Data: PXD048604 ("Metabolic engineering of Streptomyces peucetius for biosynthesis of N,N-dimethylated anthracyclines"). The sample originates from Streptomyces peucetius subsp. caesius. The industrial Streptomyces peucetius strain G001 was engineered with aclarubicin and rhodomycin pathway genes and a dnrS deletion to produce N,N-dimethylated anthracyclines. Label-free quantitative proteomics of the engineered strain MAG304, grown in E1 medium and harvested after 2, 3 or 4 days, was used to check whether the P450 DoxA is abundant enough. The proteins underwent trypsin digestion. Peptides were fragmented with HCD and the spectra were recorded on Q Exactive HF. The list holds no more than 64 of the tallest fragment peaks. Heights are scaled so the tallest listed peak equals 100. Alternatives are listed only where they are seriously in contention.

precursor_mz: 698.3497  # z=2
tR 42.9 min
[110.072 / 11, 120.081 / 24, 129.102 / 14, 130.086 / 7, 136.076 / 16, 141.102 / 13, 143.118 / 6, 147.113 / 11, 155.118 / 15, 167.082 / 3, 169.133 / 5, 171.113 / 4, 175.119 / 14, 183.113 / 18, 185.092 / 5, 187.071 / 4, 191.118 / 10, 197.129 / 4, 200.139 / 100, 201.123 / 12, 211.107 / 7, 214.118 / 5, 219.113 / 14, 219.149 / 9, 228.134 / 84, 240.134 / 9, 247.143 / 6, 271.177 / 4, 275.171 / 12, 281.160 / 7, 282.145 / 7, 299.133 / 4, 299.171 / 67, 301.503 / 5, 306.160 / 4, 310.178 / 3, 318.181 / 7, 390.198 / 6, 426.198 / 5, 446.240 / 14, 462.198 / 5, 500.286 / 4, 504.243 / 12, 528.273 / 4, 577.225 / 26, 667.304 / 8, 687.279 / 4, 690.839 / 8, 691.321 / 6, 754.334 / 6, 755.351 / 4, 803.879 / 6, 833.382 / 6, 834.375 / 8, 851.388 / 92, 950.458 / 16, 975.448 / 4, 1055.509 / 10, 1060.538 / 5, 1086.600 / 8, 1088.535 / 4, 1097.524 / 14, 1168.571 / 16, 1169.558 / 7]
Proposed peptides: {"NIAFVPSYNDGAK": "99%"}
Modified residues: none | Formula: C63H94N16O20 | Protein: Secreted protein (OGH68_27665, A0ABY6ICZ8) | Location: 195-207 | Observed mass: 1394.685 Da
Assignments: imm. F 120.081; y1-H2O+ 129.102; y1-NH3+ 130.086; imm. Y 136.076; y1+ 147.113; PS-H2O internal 167.082; VP-CO internal 169.133; PS internal 185.092; AF-CO internal 191.118; VP internal 197.129; a2+ 200.139; y2-NH3+ 201.123; b2-NH3+ 211.107; AF internal 219.113; FV-CO internal 219.149; b2+ 228.134; FV internal 247.143; a3+ 271.177; y3+ 275.171; b3-H2O+ 281.160; b3-NH3+ 282.145; b3+ 299.171; AFV internal 318.181; y4+ 390.198; y8++ 426.198; b4+ 446.240; PSYN internal 462.198; y5+ 504.243; PSYND internal 577.225; y6+ 667.304; y7+ 754.334; y8-H2O+ 833.382; y8+ 851.388; y9+ 950.458; y10+ 1097.524; y11+ 1168.571